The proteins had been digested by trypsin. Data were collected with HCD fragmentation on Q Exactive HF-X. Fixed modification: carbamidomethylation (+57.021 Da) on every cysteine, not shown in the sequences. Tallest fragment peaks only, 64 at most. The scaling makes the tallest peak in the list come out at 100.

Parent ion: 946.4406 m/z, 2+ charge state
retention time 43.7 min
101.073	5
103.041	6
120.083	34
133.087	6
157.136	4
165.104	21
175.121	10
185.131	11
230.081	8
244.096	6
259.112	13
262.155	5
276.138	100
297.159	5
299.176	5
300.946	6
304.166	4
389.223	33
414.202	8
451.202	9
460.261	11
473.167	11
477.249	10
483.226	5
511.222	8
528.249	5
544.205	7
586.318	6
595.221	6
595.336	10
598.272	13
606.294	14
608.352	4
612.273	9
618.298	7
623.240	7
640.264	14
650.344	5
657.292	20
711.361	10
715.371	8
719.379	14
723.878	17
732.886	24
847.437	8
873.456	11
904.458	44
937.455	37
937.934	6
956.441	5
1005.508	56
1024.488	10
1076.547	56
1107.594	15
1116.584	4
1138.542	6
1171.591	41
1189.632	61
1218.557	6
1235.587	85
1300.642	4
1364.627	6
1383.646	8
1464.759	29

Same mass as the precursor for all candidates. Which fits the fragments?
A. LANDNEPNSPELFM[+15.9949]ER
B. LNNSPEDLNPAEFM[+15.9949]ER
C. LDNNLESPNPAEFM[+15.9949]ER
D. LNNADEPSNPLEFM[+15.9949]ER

The answer is LANDNEPNSPELFM[+15.9949]ER, option A.

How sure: high
Peak identities:
1235.587 → y10
1171.591 → y10-CH4SO
937.455 → y7
120.083 → immonium F
657.292 → b6
640.264 → b6-NH3
598.272 → y4
473.167 → int NDNE
873.456 → y7-CH4SO
185.131 → b2
175.121 → y1
711.361 → y5
1024.488 → y8
451.202 → y3
414.202 → b4
511.222 → b5-NH3
618.298 → y10++
1218.557 → y10-NH3
937.934 → precursor-NH3++
1138.542 → y9
1364.627 → y11
299.176 → b3
528.249 → b5
157.136 → a2
304.166 → y2
1300.642 → y11-CH4SO